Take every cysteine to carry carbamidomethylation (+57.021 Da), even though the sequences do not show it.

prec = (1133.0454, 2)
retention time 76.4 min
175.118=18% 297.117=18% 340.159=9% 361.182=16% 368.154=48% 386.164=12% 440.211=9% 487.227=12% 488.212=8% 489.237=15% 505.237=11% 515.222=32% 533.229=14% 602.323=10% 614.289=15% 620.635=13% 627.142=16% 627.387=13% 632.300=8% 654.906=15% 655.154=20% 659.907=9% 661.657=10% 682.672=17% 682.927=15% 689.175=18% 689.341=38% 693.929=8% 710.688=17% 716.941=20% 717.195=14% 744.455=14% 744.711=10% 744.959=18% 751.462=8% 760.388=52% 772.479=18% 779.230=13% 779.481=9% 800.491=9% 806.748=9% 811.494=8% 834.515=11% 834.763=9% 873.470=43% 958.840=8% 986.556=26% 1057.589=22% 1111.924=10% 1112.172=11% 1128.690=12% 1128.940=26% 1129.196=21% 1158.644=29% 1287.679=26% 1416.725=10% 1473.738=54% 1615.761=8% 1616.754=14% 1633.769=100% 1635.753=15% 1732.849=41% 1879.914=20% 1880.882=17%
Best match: EGAGAFVCGEETALLASIQGER, 0.99
Modified residues: only the fixed ones | Elemental formula: C95H153N27O35S | Calculated monoisotopic mass: 2264.0743 Da | Explained intensity: 58% | Observed mass: 2264.076 Da | Order not shown by the fragments: E1-A5, G20-E21
Fragment ions:
175.118=18% [y1+] 297.117=18% [b4-H2O+] 340.159=9% [unknown] 361.182=16% [y3+] 368.154=48% [b5-H2O+] 386.164=12% [b5+] 440.211=9% [unknown] 487.227=12% [unknown] 488.212=8% [unknown] 489.237=15% [y4+] 505.237=11% [a6+] 515.222=32% [b6-H2O+] 533.229=14% [b6+] 602.323=10% [y5+] 614.289=15% [b7-H2O+] 620.635=13% [unknown] 627.142=16% [unknown] 627.387=13% [unknown] 632.300=8% [b7+] 654.906=15% [unknown] 655.154=20% [unknown] 659.907=9% [unknown] 661.657=10% [unknown] 682.672=17% [unknown] 682.927=15% [unknown] 689.175=18% [unknown] 689.341=38% [y6+] 693.929=8% [unknown] 710.688=17% [unknown] 716.941=20% [unknown] 717.195=14% [unknown] 744.455=14% [unknown] 744.711=10% [unknown] 744.959=18% [unknown] 751.462=8% [unknown] 760.388=52% [y7+] 772.479=18% [unknown] 779.230=13% [unknown] 779.481=9% [unknown] 800.491=9% [unknown] 806.748=9% [unknown] 811.494=8% [unknown] 834.515=11% [unknown] 834.763=9% [unknown] 873.470=43% [y8+] 958.840=8% [unknown] 986.556=26% [y9+] 1057.589=22% [y10+] 1111.924=10% [unknown] 1112.172=11% [unknown] 1128.690=12% [unknown] 1128.940=26% [unknown] 1129.196=21% [unknown] 1158.644=29% [y11+] 1287.679=26% [y12+] 1416.725=10% [y13+] 1473.738=54% [y14+] 1615.761=8% [y15-H2O+] 1616.754=14% [y15-NH3+] 1633.769=100% [y15+] 1635.753=15% [unknown] 1732.849=41% [y16+] 1879.914=20% [y17+] 1880.882=17% [unknown]

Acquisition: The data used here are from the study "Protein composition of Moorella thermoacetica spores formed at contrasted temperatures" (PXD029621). The sample was taken from Moorella thermoacetica ATCC 39073. The proteins underwent trypsin digestion. Setup: Exactive Plus, HCD.